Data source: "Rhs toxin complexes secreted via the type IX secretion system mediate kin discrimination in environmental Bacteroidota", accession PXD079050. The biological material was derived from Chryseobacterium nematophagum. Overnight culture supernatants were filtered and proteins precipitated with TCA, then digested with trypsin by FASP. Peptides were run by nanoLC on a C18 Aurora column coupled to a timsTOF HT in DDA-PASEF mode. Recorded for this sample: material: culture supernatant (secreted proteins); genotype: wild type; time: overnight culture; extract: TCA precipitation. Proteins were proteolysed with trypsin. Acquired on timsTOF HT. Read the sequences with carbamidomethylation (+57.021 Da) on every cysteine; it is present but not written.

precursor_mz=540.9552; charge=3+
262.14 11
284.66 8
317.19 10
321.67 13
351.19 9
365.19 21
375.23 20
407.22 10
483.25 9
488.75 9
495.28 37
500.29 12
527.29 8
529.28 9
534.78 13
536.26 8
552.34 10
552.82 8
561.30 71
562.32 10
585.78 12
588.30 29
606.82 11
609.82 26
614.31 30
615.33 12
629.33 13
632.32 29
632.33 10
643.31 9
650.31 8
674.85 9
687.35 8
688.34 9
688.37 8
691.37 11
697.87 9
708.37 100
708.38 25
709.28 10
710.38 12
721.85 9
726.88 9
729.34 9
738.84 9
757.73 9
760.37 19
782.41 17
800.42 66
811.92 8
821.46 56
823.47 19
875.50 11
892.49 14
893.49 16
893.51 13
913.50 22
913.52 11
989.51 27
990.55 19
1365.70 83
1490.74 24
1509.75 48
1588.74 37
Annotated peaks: 262.14 is y2 +DK | 375.23 is y3 +L | 561.30 is y4 +W | 708.37 is y5 +F | 821.46 is y6 +I | 892.49 is y7 +A | 495.28 is y8++ +P | 632.32 is b6 | 365.19 is b7++ +P | 800.42 is b8 +A | 913.50 is b9 +I | 614.31 is b6-H2O | 782.41 is b8-H2O | 615.33 is int. PAIFW
Best hit: SKLSDTPAIFWLDK, firm
Elemental formula: C76H117N17O22
Intensity explained: 41%
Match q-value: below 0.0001
Protein match: Isocitrate dehydrogenase [NADP] (D1632_09180, A0A3M7LB53)
Organism: Chryseobacterium nematophagum
Order not fixed by the main ion series: S1-T6, D13-K14